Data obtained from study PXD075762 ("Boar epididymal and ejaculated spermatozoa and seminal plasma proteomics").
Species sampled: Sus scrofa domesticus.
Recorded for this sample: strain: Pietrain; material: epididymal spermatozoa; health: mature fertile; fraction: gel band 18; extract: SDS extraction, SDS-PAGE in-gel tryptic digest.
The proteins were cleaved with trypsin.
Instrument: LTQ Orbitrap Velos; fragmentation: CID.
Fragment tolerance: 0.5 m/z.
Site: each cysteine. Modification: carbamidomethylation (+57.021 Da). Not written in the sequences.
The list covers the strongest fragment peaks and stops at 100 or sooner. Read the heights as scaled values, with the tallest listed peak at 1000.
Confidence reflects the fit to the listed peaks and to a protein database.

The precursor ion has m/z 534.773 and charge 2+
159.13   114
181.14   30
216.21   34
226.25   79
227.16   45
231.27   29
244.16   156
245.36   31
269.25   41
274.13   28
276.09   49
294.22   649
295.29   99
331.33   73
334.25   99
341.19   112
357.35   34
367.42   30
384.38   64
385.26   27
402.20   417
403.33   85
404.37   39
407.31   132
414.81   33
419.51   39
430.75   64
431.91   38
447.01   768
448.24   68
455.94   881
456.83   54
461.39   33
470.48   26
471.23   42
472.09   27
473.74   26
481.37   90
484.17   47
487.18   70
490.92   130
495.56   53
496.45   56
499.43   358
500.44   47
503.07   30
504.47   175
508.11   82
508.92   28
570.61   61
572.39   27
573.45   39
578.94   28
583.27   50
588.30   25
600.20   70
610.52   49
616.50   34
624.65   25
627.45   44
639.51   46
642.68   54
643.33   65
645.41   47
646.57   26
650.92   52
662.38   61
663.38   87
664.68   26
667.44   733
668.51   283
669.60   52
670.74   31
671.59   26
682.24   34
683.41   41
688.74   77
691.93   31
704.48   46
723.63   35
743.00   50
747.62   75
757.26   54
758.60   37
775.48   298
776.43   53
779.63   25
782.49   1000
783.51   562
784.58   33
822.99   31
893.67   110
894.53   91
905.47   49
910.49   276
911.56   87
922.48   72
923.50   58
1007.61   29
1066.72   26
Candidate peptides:
#1 ASQDPYIFK - 0.99
Modified residues: none; Formula: C50H73N11O15; Theoretical neutral mass: 1067.5288 Da; Matched intensity: 64%; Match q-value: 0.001; Neutral mass: 1067.531 Da; Order not shown by the fragments: P5-Y6
Ions assigned: 782.49 -> y6, 455.94 -> y7^2, 447.01 -> y7-H2O^2, 667.44 -> y5, 294.22 -> y2, 783.51 -> y6 M+1, 402.20 -> b4, 499.43 -> y8^2, 775.48 -> b7, 668.51 -> y5 M+1, 910.49 -> y7, 407.31 -> y3, 159.13 -> b2, 334.25 -> y5^2, 481.37 -> b5-H2O, 911.56 -> y7 M+1, 403.33 -> b4 M+1, 922.48 -> b8, 662.38 -> b6, 776.43 -> b7 M+1, 905.47 -> b8-NH3, 269.25 -> b3-H2O